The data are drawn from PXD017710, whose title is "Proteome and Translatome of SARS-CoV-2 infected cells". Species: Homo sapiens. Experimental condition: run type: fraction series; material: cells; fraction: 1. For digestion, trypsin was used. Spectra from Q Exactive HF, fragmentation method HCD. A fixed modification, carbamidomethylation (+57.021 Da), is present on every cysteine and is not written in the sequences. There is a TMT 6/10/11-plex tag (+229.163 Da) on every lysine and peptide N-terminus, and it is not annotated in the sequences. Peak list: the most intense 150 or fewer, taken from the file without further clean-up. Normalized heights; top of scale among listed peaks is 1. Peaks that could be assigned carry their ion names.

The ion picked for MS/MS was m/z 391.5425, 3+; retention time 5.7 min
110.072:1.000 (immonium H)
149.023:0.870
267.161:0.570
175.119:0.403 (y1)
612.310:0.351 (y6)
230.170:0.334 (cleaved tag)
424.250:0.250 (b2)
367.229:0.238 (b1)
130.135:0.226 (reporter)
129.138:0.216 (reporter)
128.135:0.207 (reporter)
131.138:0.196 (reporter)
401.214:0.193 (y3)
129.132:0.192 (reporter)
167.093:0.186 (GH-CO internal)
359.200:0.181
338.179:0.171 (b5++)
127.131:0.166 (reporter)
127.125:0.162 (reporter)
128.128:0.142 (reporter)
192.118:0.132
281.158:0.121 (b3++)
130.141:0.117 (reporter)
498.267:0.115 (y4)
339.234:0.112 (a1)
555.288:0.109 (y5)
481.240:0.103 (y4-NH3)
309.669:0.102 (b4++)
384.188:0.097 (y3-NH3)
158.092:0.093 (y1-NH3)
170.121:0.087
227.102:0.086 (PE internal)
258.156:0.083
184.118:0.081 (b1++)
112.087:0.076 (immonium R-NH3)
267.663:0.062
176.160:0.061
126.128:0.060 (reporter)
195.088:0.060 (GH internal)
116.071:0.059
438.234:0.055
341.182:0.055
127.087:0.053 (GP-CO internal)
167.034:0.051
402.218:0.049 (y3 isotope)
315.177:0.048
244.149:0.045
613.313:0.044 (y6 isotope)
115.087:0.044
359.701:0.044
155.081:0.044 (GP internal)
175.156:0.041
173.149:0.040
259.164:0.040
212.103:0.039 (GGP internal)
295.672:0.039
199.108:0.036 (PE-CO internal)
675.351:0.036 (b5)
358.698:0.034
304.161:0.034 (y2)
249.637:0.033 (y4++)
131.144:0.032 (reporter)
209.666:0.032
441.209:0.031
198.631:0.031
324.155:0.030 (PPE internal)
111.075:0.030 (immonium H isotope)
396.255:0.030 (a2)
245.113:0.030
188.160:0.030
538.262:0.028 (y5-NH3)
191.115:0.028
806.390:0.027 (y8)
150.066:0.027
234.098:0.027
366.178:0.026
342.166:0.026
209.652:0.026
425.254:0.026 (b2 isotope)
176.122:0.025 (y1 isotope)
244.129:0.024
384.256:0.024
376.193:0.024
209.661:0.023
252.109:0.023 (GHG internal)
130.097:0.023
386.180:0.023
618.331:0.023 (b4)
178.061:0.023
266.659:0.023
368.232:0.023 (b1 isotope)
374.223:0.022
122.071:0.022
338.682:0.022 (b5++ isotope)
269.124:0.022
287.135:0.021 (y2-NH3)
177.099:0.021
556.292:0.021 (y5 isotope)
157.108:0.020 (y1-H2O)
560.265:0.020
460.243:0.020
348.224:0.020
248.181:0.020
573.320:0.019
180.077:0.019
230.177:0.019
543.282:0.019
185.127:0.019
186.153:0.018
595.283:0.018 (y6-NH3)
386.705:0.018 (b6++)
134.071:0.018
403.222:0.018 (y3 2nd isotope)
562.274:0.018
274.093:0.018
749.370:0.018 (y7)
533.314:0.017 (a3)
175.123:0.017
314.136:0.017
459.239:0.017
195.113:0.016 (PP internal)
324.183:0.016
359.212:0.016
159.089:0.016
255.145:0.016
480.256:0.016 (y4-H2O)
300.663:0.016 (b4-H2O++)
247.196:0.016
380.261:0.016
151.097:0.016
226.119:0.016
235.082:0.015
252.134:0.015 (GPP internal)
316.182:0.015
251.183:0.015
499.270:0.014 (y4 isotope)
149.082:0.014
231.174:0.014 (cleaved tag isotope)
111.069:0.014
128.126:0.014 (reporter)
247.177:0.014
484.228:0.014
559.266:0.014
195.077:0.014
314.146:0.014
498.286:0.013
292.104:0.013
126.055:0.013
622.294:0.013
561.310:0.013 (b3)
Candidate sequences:
1. HGHGGPPER (99%)
Mods: only the fixed ones
Monoisotopic mass: 1171.6049 Da
Matched intensity: 64%
Cleavages seen: 8 of 8
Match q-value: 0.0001
Order taken from the database: none